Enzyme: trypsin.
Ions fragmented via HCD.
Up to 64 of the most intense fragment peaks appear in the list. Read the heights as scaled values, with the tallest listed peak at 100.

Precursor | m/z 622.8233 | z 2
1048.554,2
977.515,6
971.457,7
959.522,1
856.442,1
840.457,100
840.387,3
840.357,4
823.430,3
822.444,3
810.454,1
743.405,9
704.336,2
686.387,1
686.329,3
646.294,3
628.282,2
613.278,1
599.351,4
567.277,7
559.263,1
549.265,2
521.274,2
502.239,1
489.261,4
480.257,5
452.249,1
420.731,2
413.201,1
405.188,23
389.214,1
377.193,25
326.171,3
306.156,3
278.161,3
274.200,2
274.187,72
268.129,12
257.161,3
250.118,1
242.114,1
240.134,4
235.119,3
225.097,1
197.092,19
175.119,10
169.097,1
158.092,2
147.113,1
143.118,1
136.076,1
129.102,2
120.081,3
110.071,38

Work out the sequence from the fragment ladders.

Precursor m/z 622.8233 at 2+ works out to 1243.632 Da neutral mass.

y-ion series, C-terminus onward, starting at 19.018 (water plus a proton):
y1 175.119: +156.101 = R
y2 274.187: +99.068 = V
y3 389.214: +115.027 = D
y5 599.351: +210.137 = maybe L/I + P; order not shown
y6 686.387: +87.036 = S
y7 743.405: +57.018 = G
y8 840.457: +97.052 = P
y9 977.515: +137.058 = H
y10 1048.554: +71.039 = A
From the end of the y ladder to the whole peptide (MH+): 196.09 = a stretch that the mass alone does not identify

Reading the b ions from the N-terminus, with a proton (1.007) as the start:
b 197.092: +196.085 = a stretch that the mass alone does not identify
b 268.129: +71.037 = A
b 405.188: +137.059 = H
b 502.239: +97.051 = P
b 559.263: +57.024 = G
b 646.294: +87.031 = S
b 971.457: +325.163 = a stretch that the mass alone does not identify
What is left from the last b ion to MH+ less water: 255.17 = maybe R + V; order not shown

Sequence with mass gaps: <196.085>AHPGS<210.137>DVR.

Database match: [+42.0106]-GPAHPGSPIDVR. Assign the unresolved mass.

- [+42.0106]-GP: calculated 196.085, observed 196.085
- PI: calculated 210.137, observed 210.137
The whole peptide comes to 1243.631 Da, against 1243.632 measured.

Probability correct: 0.99
Ion assignments: {"y8+": 840.457, "y2+": 274.187, "H immonium": 110.071, "a4+": 377.193, "b4+": 405.188, "b2+": 197.092, "b3+": 268.129, "y1+": 175.119, "y7+": 743.405, "b10+": 971.457, "int(PGSPID)": 567.277, "y9+": 977.515, "y9-H2O++": 480.257, "y9++": 489.261, "a3+": 240.134, "y5+": 599.351, "int(HP)": 235.119, "int(PID)": 326.171, "b7+": 646.294, "y8-NH3+": 823.430, "y2-NH3+": 257.161, "y8-H2O+": 822.444, "int(PAH)": 306.156, "y10+": 1048.554, "y8++": 420.731, "y1-NH3+": 158.092, "b7-H2O+": 628.282, "int(PGS)": 242.114, "y3+": 389.214, "y6+": 686.387, "int(PGSPI)": 452.249, "b6+": 559.263, "b3-H2O+": 250.118, "a2+": 169.097, "b5+": 502.239, "int(SPID)": 413.201}